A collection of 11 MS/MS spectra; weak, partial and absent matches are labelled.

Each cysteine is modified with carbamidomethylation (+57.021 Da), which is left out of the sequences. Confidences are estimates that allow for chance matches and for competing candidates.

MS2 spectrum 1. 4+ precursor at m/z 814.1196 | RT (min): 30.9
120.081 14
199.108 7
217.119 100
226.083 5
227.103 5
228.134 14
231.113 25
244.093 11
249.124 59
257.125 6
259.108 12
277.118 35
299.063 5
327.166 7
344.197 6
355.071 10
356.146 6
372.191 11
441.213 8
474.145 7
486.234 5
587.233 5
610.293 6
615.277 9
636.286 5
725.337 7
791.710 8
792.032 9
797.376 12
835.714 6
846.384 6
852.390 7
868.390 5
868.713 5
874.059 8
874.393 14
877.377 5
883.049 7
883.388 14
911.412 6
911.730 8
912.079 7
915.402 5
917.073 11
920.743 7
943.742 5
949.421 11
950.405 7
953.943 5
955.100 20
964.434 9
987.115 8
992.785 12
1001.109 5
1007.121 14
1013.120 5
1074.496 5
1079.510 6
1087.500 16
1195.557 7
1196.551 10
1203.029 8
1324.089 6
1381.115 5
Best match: EFLNEDDPEEKGDKNQQQQQNQHQQPT picked at isotope +1 (90%)
Observed mass: 3252.449 Da (M+1 peak)
Peaks accounted for: imm F at 120.081, y2-H2O at 199.108, y2 at 217.119, internal NE-H2O at 226.083, internal PE at 227.103, internal LN at 228.134, internal NE at 244.093, a2 at 249.124, internal QQ at 257.125, b2-H2O at 259.108, b2 at 277.118, y3-H2O at 327.166, internal PEE at 356.146, b3-H2O at 372.191, internal NEDD at 474.145, b4-H2O at 486.234, y5 at 610.293, b5-H2O at 615.277, y20+++ at 797.376, y21+++ at 835.714, y7 at 852.390, y22+++ at 874.059, y22+++ M+1 at 874.393, y23+++ at 917.073, y16++ at 953.943, y24+++ at 955.100, y25+++ at 992.785, y20++ at 1195.557

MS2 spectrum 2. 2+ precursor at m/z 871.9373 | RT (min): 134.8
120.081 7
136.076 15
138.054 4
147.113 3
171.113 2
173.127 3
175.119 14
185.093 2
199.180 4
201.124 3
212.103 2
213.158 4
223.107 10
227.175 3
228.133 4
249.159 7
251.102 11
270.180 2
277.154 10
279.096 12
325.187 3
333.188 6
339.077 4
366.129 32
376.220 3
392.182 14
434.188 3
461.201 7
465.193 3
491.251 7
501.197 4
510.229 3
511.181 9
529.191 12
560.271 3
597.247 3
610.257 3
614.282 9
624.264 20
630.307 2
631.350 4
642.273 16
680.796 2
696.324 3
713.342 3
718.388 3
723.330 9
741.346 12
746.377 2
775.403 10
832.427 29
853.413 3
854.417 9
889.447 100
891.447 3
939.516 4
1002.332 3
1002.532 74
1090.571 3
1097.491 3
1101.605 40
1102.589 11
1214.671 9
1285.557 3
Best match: SYDYLVIGGGSGGLASAR (99%)
Observed mass: 1741.860 Da
Peaks accounted for: imm Y at 136.076, internal IG at 171.113, y1 at 175.119, internal LV at 213.158, a2 at 223.107, internal IGG at 228.133, internal YL-CO at 249.159, b2 at 251.102, internal VIG at 270.180, internal YL at 277.154, internal YD at 279.096, y3 at 333.188, b3 at 366.129, internal YLV at 376.220, internal DYL at 392.182, internal DYLV at 491.251, a4 at 501.197, b4-H2O at 511.181, b4 at 529.191, a5 at 614.282, b5-H2O at 624.264, y7 at 631.350, b5 at 642.273, y8 at 718.388, b6-H2O at 723.330, b6 at 741.346, y9 at 775.403, y10 at 832.427, b7 at 854.417, y11 at 889.447, y12 at 1002.532, y13 at 1101.605, y14 at 1214.671

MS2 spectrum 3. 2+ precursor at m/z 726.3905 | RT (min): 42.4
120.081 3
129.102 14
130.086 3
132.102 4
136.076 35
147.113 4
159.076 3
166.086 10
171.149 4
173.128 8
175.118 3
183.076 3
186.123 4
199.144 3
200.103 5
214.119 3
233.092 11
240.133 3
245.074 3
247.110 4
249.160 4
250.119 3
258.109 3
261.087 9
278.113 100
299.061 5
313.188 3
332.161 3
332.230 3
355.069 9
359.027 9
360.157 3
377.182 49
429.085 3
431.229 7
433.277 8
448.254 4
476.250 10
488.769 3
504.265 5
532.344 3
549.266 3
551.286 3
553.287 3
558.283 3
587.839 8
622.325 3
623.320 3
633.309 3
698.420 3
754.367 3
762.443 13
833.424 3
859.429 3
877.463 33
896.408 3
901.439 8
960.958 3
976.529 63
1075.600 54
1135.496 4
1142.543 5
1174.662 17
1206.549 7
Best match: YNVVVDTEVTGKK (99%)
Observed mass: 1450.766 Da
Peaks accounted for: y1-H2O at 129.102, y1-NH3 at 130.086, imm Y at 136.076, y1 at 147.113, internal TG at 159.076, internal VV-CO at 171.149, internal GK at 186.123, internal VV at 199.144, internal NV at 214.119, a2 at 250.119, b2-NH3 at 261.087, b2 at 278.113, internal NVV at 313.188, y3 at 332.230, b3-NH3 at 360.157, b3 at 377.182, y4 at 433.277, a4 at 448.254, b4 at 476.250, y9++ at 488.769, y5 at 532.344, y11++ at 587.839, y7 at 762.443, y8 at 877.463, y9 at 976.529, y10 at 1075.600, y11 at 1174.662

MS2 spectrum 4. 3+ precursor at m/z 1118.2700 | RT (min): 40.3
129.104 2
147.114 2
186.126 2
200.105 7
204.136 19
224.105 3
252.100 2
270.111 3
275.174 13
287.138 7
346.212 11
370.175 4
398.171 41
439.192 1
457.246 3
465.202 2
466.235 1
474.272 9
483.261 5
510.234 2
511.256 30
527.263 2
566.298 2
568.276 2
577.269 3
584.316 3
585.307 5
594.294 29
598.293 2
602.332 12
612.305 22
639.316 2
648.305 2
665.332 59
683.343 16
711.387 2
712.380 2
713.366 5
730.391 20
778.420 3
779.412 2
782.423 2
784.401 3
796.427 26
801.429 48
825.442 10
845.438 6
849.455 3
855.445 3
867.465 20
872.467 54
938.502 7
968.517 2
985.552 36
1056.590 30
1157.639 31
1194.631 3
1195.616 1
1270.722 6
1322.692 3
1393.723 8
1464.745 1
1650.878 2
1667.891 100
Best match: (+42.01)-WRNYFYRVSLIKQSAQLTALAAQQQAAGK (90%)
Observed mass: 3351.788 Da
Peaks accounted for: y1-H2O at 129.104, y1 at 147.114, y2-H2O at 186.126, internal AQ at 200.105, y2 at 204.136, y3 at 275.174, internal QSA at 287.138, y4 at 346.212, y5-NH3 at 457.246, y5 at 474.272, y6-NH3 at 585.307, y6 at 602.332, y7-NH3 at 713.366, y7 at 730.391, y8-NH3 at 784.401, y8 at 801.429, y9-NH3 at 855.445, y9 at 872.467, y10-NH3 at 968.517, y10 at 985.552, y11 at 1056.590, y12 at 1157.639, y13 at 1270.722, y17-NH3 at 1667.891

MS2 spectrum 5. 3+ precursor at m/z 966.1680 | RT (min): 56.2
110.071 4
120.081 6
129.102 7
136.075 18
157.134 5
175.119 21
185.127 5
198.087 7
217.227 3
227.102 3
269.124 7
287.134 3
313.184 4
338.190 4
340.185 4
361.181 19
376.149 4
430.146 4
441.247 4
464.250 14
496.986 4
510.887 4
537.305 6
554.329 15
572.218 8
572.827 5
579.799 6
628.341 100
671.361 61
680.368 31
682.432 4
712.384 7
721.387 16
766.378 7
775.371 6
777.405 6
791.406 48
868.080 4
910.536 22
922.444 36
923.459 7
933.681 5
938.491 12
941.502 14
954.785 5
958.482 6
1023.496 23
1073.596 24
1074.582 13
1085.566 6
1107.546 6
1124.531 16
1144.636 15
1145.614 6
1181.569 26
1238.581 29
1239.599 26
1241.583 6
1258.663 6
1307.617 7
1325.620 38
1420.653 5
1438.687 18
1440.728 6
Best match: (+43.01)-IDIRKDLYANNVLSGGTTMYPGIADR (90%)
Observed mass: 2895.482 Da
Peaks accounted for: a1 at 129.102, imm Y at 136.075, internal IA-CO at 157.134, y1 at 175.119, internal IA at 185.127, y3 at 361.181, internal NNVL at 441.247, y6 at 628.341, b11-H2O++ at 671.361, b12-NH3++ at 721.387, y7 at 791.406, y8 at 922.444, y9 at 1023.496, y10 at 1124.531, y11 at 1181.569, y12 at 1238.581, y13-H2O at 1307.617, y13 at 1325.620, y14 at 1438.687

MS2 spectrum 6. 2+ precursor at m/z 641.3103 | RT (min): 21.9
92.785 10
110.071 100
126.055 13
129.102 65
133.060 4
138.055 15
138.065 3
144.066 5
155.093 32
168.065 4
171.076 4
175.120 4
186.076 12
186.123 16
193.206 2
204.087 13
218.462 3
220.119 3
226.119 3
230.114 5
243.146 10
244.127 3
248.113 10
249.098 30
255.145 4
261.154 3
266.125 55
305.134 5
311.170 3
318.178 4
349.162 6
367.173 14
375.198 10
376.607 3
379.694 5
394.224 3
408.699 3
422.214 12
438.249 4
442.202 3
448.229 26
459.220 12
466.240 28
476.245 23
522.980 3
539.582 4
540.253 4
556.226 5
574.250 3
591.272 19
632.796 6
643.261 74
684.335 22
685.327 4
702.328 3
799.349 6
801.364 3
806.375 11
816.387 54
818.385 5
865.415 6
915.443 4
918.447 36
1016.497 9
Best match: HQTVPQN(+0.98)TGGKN (99%)
Observed mass: 1280.606 Da
Peaks accounted for: imm H at 110.071, y1 at 133.060, internal GK at 186.123, internal PQ at 226.119, internal QT at 230.114, y2-H2O at 243.146, y2-NH3 at 244.127, b2-H2O at 248.113, b2-NH3 at 249.098, y2 at 261.154, b2 at 266.125, y3 at 318.178, b3-H2O at 349.162, b3 at 367.173, y4 at 375.198, y8++ at 408.699, a4 at 438.249, b4-H2O at 448.229, y5-NH3 at 459.220, b4 at 466.240, y5 at 476.245, y6-NH3 at 574.250, y6 at 591.272, parent-NH3++ at 632.796, y8-NH3 at 799.349, b7 at 806.375, y8 at 816.387, y9 at 915.443, y10 at 1016.497

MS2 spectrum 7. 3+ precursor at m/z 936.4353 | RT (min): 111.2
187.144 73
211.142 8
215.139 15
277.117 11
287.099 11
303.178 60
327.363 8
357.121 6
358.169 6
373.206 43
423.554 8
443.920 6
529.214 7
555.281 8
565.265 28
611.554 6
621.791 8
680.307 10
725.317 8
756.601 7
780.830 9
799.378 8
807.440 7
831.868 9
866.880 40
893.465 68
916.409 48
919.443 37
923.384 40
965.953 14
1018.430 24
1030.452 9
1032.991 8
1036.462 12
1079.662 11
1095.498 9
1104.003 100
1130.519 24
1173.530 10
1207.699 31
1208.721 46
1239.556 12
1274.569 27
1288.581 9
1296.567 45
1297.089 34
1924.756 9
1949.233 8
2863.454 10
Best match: TIDN(+0.98)GVFEVVATNGDTHLGGEDFDQR (95%); else TIDNGVFEVVATNGDTHLGGEDFDQR picked at isotope +1 (5%)
Observed mass: 2806.284 Da
Peaks accounted for for the leading candidate: a2 at 187.144, b2 at 215.139, internal FE at 277.117, internal NGD at 287.099, y2 at 303.178, y4 at 565.265, y5 at 680.307, y14++ at 780.830, y16++ at 866.880, y17++ at 916.409, y8 at 923.384, y18++ at 965.953, y19++ at 1030.452, y9 at 1036.462, y20-NH3++ at 1095.498, y20++ at 1104.003, y10 at 1173.530, y23++ at 1239.556, y11 at 1274.569, y24-NH3++ at 1288.581, y24++ at 1297.089

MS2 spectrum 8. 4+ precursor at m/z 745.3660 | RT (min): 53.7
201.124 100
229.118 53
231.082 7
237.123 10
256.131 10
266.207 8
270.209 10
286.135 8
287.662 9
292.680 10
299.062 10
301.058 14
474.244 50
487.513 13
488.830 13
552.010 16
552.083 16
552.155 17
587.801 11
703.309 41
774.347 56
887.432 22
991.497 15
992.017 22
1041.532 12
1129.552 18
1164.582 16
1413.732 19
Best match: DLGTTYSCVGVFQHGKVEIIANDQGNR (90%)
Observed mass: 2977.435 Da
Peaks accounted for: a2 at 201.124, b2 at 229.118, b3 at 286.135, y4 at 474.244, y6 at 703.309, y7 at 774.347, y8 at 887.432, y18++ at 991.497, y10 at 1129.552, y21++ at 1164.582, y13 at 1413.732

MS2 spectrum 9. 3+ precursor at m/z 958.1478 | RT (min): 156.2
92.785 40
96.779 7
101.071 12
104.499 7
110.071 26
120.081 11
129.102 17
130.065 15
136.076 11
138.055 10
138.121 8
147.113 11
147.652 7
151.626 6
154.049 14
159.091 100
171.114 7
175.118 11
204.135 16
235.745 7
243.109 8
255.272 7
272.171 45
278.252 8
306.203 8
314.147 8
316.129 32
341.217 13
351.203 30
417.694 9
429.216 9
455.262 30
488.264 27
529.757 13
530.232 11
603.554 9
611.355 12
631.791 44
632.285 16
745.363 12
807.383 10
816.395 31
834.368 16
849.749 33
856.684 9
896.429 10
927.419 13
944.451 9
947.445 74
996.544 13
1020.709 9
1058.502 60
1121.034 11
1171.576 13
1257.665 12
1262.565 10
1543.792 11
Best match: VARSM(+15.99)GGKEDLIWELLNQAQEHFGK (90%)
Observed mass: 2871.422 Da
Peaks accounted for: imm Q at 101.071, imm H at 110.071, imm F at 120.081, y1-H2O at 129.102, y1 at 147.113, imm W at 159.091, b2 at 171.114, y2 at 204.135, internal NQA at 314.147, internal LLN at 341.217, y3 at 351.203, internal IWE at 429.216, y4 at 488.264, y9++ at 529.757, y6 at 745.363, y7 at 816.395, y8-NH3 at 927.419, y8 at 944.451, y9 at 1058.502, y10 at 1171.576

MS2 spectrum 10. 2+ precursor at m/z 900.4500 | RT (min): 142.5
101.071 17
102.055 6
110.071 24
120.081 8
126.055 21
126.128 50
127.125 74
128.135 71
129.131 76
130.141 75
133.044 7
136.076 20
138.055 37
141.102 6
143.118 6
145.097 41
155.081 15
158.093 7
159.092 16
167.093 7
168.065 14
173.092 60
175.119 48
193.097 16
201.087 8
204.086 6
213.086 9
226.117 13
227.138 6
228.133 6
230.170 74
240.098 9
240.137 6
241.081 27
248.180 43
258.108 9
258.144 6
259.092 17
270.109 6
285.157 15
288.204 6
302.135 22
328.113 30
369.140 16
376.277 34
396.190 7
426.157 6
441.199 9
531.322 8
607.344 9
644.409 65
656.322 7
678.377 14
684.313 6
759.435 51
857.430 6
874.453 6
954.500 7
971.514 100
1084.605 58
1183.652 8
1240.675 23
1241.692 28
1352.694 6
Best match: TAEEQ(+0.98)GVLPDDLSGVIR (80%); else TAEEQGVLPDDLSGVIR picked at isotope +1 (20%)
Observed mass: 1798.885 Da
Peaks accounted for for the leading candidate: imm E at 102.055, a2 at 145.097, b2-H2O at 155.081, y1-NH3 at 158.093, b2 at 173.092, y1 at 175.119, internal LSG at 258.144, y2 at 288.204, b3 at 302.135, internal PDD at 328.113, internal LPDD at 441.199, y5 at 531.322, y6 at 644.409, y7 at 759.435, y8-NH3 at 857.430, y8 at 874.453, y9-NH3 at 954.500, y9 at 971.514, y10 at 1084.605, y11 at 1183.652, y12 at 1240.675, y13-NH3 at 1352.694

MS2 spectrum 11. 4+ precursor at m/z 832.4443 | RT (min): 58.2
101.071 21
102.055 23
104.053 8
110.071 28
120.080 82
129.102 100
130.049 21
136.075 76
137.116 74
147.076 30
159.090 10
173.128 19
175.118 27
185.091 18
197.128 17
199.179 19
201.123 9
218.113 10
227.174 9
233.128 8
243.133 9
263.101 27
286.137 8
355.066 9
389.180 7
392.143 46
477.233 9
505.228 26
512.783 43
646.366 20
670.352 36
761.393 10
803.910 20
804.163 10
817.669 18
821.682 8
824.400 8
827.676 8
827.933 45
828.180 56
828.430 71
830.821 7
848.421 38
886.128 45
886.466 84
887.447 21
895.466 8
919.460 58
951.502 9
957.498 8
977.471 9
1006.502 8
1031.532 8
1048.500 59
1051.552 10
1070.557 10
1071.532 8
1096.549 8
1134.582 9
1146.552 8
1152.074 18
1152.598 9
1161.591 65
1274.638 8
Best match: KIISKIENHEGVRRFDEILEASDGIMVAR picked at isotope +1 (75%); else KIISKIEN(+0.98)HEGVRRFDEILEASDGIMVAR (15%)
Observed mass: 3325.748 Da (M+1 peak)
Peaks accounted for for the leading candidate: imm E at 102.055, imm M at 104.053, imm H at 110.071, imm F at 120.080, y1 at 175.118, internal EGV at 286.137, internal FDE at 392.143, internal FDEI at 505.228, y6 at 646.366, y7 at 761.393, y15-H2O++ at 824.400, parent-H2O++++ at 827.676, parent-NH3++++ at 827.933, parent-NH3++++ M+1 at 828.180, parent-NH3++++ M+2 at 828.430, y8 at 848.421, y9 at 919.460, y10 at 1048.500, y11 at 1161.591

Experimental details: Sample from Homo sapiens. Frag. method: HCD.